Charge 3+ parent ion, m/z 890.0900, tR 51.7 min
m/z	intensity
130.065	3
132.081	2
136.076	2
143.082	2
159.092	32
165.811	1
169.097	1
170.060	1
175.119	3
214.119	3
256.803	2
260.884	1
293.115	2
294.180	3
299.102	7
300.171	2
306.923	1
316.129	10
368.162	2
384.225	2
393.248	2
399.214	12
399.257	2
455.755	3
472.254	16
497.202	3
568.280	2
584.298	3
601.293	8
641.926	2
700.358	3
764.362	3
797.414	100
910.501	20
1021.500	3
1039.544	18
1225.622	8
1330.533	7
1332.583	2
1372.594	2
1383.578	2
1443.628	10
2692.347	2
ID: AAALGAEADDDSADGLWELPVEPAER - 0.99
Molecular formula: C114H174N30O44 | Precursor error: +6.8 ppm | Protein match: tRNA-uridine aminocarboxypropyltransferase 2 (DTWD2, Q8NBA8) | Protein's organism: Homo sapiens | Precursor neutral mass: 2667.248 Da | Order taken from the database: L4-G5, A6-E7, A8-G15, P23-E25
Peak assignments:
130.065	3	?
132.081	2	?
136.076	2	?
143.082	2	b2
159.092	32	imm W
165.811	1	?
169.097	1	internal PA
170.060	1	?
175.119	3	y1
214.119	3	b3
256.803	2	?
260.884	1	?
293.115	2	?
294.180	3	?
299.102	7	?
300.171	2	internal LW
306.923	1	?
316.129	10	internal WE
368.162	2	?
384.225	2	b5
393.248	2	?
399.214	12	y7(2+)
399.257	2	?
455.755	3	y8(2+)
472.254	16	y4
497.202	3	?
568.280	2	?
584.298	3	b7
601.293	8	y5
641.926	2	?
700.358	3	y6
764.362	3	?
797.414	100	y7
910.501	20	y8
1021.500	3	?
1039.544	18	y9
1225.622	8	y10
1330.533	7	b15
1332.583	2	?
1372.594	2	?
1383.578	2	?
1443.628	10	b16
2692.347	2	?

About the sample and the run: The sample derives from Homo sapiens. The fragmentation method was HCD.